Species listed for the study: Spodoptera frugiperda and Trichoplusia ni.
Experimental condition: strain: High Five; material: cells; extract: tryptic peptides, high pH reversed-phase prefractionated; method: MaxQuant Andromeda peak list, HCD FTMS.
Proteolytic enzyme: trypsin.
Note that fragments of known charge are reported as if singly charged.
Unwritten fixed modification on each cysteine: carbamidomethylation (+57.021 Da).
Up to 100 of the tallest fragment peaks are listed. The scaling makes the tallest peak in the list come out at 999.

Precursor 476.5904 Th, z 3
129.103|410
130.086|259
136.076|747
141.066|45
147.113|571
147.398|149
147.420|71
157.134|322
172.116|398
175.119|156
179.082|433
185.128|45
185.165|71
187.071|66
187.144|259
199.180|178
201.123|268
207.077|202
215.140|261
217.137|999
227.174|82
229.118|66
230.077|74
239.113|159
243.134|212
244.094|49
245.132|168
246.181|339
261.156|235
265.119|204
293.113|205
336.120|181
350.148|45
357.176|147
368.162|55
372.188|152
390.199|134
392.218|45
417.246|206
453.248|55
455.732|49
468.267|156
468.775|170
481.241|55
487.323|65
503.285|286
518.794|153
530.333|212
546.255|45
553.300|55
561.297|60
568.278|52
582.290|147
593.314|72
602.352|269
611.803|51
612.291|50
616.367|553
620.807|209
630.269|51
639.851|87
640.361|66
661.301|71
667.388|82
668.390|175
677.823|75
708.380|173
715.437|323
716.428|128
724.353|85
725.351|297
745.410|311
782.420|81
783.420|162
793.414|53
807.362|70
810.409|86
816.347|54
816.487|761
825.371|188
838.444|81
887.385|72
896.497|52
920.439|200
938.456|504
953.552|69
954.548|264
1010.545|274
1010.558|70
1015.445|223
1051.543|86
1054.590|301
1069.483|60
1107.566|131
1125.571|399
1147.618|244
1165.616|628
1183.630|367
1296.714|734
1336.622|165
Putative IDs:
1. MLETHTIDQIVK [0.99]
Modified residues: none | Monoisotopic mass: 1426.7490 Da | Explained intensity: 36% | Bond coverage: 11 of 11 | Observed mass: 1426.749 Da | Order taken from the database: none
Marked peaks:
* 147.113 = y1
* 246.181 = y2
* 487.323 = y4
* 602.352 = y5
* 715.437 = y6
* 816.487 = y7
* 953.552 = y8
* 1054.590 = y9
* 1183.630 = y10
* 1296.714 = y11
* 245.132 = b2
* 612.291 = b5
* 1069.483 = b9
* 129.103 = y1-H2O
* 130.086 = y1-NH3
* 468.267 = y8-H2O++
* 518.794 = y9-H2O++
* 1165.616 = y10-H2O
* 639.851 = y11-H2O++
* 217.137 = a2
* 357.176 = IDQ internal
* 453.248 = THTI internal
* 481.241 = LETH internal